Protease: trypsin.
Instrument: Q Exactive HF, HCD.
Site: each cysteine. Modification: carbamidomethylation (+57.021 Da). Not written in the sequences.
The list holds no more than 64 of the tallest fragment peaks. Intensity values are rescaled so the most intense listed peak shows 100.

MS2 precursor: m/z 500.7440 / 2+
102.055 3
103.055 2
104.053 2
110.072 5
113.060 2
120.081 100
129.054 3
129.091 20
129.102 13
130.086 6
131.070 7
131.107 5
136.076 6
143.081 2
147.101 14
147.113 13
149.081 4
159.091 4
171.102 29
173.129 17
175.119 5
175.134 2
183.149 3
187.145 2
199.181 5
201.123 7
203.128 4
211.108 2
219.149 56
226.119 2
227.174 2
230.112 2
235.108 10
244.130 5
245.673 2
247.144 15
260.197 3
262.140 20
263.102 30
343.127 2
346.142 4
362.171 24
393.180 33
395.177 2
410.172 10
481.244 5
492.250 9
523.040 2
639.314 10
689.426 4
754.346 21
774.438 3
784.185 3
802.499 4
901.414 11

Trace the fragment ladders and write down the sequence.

For the precursor at m/z 500.7440 in charge state 2+, the neutral mass is 999.473 Da.

From the C-terminus, the y series, with water plus one proton (19.018) as its origin:
y1 147.113: +128.095 = K
y2 262.140: +115.027 = D
y3 393.180: +131.040 = M
y4 492.250: +99.070 = V
y5 639.314: +147.064 = F
y6 754.346: +115.032 = D
y7 901.414: +147.068 = F
The whole peptide (MH+) lies 99.07 above the last y ion, matching V

b-ion ladder, read starting at the N-terminus, from a single proton (1.007):
b2 247.144: +246.137 = a gap consistent with F + V
b3 362.171: +115.027 = D

So the match is VFDFVMDK, and its mass works out to 999.474 Da.

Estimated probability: 99%
Peaks accounted for:
147.113 → y1
262.140 → y2
393.180 → y3
492.250 → y4
639.314 → y5
754.346 → y6
901.414 → y7
247.144 → b2
362.171 → b3
129.102 → y1-H2O
130.086 → y1-NH3
244.130 → y2-H2O
219.149 → a2
235.108 → int FD-CO
263.102 → int FD
346.142 → int VMD
410.172 → int FDF
104.053 → immonium M
120.081 → immonium F